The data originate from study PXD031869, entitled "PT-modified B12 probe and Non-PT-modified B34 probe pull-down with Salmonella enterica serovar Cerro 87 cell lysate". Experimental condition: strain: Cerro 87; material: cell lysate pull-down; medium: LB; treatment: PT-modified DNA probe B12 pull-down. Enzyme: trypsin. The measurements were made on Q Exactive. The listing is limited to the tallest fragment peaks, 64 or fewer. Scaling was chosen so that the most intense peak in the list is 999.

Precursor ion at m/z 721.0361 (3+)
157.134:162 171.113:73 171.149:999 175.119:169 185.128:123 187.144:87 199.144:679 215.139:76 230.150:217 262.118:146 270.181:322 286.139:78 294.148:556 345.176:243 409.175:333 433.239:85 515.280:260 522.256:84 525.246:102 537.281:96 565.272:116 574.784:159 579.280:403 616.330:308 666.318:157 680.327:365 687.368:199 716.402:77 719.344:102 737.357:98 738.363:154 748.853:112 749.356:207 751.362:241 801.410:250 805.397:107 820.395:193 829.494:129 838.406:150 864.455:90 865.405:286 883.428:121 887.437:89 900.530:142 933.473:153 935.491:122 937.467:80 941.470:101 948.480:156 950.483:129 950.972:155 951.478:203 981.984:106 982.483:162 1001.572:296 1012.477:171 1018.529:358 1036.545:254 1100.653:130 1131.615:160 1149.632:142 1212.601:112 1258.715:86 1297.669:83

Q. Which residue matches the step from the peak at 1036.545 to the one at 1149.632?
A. The spacing of 113.087 matches leucine or isoleucine (L/I), whose residue mass is 113.084.

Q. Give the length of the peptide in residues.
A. Peptide length = 20 residues.

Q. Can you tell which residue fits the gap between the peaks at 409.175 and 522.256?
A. Taking the difference yields 113.081, in agreement with leucine or isoleucine (L/I), residue mass 113.084.

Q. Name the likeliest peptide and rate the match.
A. VVAIQDHTATLFNATGIDM(+15.99)K [secure]

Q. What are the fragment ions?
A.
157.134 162 int. AI-CO
171.113 73 int. VA
171.149 999 a_2
175.119 169 ?
185.128 123 int. AI
187.144 87 int. TL-CO
199.144 679 b_2
215.139 76 int. TL
230.150 217 y_2-CH4SO
262.118 146 int. FN
270.181 322 b_3
286.139 78 int. GID
294.148 556 y_2
345.176 243 y_3-CH4SO
409.175 333 y_3
433.239 85 ?
515.280 260 y_5-CH4SO
522.256 84 y_4
525.246 102 ?
537.281 96 ?
565.272 116 ?
574.784 159 ?
579.280 403 y_5
616.330 308 y_6-CH4SO
666.318 157 ?
680.327 365 y_6
687.368 199 y_7-CH4SO
716.402 77 ?
719.344 102 ?
737.357 98 ?
738.363 154 ?
748.853 112 ?
749.356 207 ?
751.362 241 y_7
801.410 250 y_8-CH4SO
805.397 107 ?
820.395 193 ?
829.494 129 ?
838.406 150 ?
864.455 90 b_8
865.405 286 y_8
883.428 121 ?
887.437 89 ?
900.530 142 ?
933.473 153 ?
935.491 122 b_9
937.467 80 y_17-H2O(2+)
941.470 101 ?
948.480 156 y_9-CH4SO
950.483 129 ?
950.972 155 ?
951.478 203 ?
981.984 106 y_18(2+)
982.483 162 y_18(2+) M+1
1001.572 296 ?
1012.477 171 y_9
1018.529 358 b_10-H2O
1036.545 254 b_10
1100.653 130 ?
1131.615 160 b_11-H2O
1149.632 142 b_11
1212.601 112 ?
1258.715 86 ?
1297.669 83 ?

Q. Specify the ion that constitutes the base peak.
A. The peak at m/z 171.149 is the ion a_2, which here means the first 2 residues (VV), charge 1+, minus CO.